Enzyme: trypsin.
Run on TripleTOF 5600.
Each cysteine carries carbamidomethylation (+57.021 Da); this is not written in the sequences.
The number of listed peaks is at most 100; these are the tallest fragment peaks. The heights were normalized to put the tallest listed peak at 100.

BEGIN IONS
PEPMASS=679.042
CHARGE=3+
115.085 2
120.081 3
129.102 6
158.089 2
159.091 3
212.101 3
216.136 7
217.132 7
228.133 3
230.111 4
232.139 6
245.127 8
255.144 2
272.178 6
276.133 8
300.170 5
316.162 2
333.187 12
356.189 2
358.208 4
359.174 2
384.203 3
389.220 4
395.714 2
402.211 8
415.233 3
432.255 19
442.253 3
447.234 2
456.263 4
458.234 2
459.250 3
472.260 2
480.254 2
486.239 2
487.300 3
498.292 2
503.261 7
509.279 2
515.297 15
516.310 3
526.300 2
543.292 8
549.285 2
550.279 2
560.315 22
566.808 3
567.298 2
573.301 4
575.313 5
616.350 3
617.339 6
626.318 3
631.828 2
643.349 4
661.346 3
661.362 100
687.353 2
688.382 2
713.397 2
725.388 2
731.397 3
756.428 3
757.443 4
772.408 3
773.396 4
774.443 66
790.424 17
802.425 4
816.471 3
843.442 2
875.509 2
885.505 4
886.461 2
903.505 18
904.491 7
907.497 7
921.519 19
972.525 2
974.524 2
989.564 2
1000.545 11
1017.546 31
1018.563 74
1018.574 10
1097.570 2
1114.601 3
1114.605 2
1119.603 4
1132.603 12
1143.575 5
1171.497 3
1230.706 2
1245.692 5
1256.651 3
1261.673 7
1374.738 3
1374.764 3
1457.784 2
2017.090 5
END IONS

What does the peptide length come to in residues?
Its length is 17 residues.

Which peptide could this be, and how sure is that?
SKWIFQINPFLTQVTGR [confident]

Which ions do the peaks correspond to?
y2 at 232.139, y3 at 333.187, y4 at 432.255, y5 at 560.315, y6 at 661.362, y7 at 774.443, y8 at 921.519, y9 at 1018.563, y10 at 1132.603, y10 2+ at 566.808, y11 at 1245.692, b2 at 216.136, b3 at 402.211, b4 at 515.297, b6 at 790.424, b6 2+ at 395.714, b7 at 903.505, b8 at 1017.546, b8 2+ at 509.279, b9 at 1114.605, b10 at 1261.673, b11 at 1374.764, b13 2+ at 802.425, y3-NH3 at 316.162, y4-NH3 at 415.233, y5-NH3 at 543.292, y6-H2O at 643.349, y7-H2O at 756.428, y8-NH3 at 904.491, y9-H2O at 1000.545, y10-H2O at 1114.601, b3-H2O at 384.203, b6-H2O at 772.408, b6-NH3 at 773.396, b7-H2O at 885.505, b9-NH3 at 1097.570, b9-NH3 2+ at 549.285, b12-H2O at 1457.784, b14-NH3 2+ at 843.442, a4 at 487.300, a7 at 875.509, internal-NP at 212.101, internal-PF-CO at 217.132, internal-IN at 228.133, internal-TQ at 230.111, internal-PF at 245.127, internal-FQ at 276.133, internal-WI at 300.170, internal-QIN at 356.189, internal-IFQ at 389.220, internal-FQIN at 503.261, immonium F at 120.081, immonium W at 159.091

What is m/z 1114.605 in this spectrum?
At m/z 1114.605: b9, corresponding to the first 9 residues (SKWIFQINP), charge 1+.

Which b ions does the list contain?
b2, b3, b4, b6, b7, b8, b9, b10, b11 and b13.

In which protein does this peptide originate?
F-actin-capping protein subunit alpha (CAPZA3, A0A8D0M9B4), residues 171 to 187.

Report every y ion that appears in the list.
y2, y3, y4, y5, y6, y7, y8, y9, y10 and y11.